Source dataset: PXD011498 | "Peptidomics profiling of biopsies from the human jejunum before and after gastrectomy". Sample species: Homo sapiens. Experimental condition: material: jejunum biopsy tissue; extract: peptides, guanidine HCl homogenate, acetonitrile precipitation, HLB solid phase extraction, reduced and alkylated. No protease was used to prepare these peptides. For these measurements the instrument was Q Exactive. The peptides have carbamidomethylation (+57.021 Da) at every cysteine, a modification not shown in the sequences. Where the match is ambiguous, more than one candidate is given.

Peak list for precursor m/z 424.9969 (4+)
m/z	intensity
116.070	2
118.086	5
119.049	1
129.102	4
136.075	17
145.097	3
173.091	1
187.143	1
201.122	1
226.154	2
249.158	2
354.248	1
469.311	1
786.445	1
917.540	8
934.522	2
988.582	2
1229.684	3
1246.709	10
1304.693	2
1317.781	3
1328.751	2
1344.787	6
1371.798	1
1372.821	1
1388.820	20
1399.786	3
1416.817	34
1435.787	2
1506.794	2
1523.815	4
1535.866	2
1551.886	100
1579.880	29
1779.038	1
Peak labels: 118.086: y1; 934.522: b7; 1246.709: b10; 1416.817: b12; 1579.880: b13; 1229.684: b10-NH3; 1328.751: b11-NH3; 1399.786: b12-NH3; 1388.820: a12; 1551.886: a13; 136.075: imm(Y)
First choice: VFRRFVEVGRVAYV
How sure: high
Other possibilities: n/a
PTMs: none
Elemental formula: C80H125N23O18
Calculated monoisotopic mass: 1695.9573 Da
Mass error: +0.7 ppm
Intensity explained: 80%
Protein match: Large ribosomal subunit protein eL14 (RPL14, P50914)
Protein's organism: Homo sapiens
Order not fixed by the main ion series: V1-E7, V8-R10, V11-A12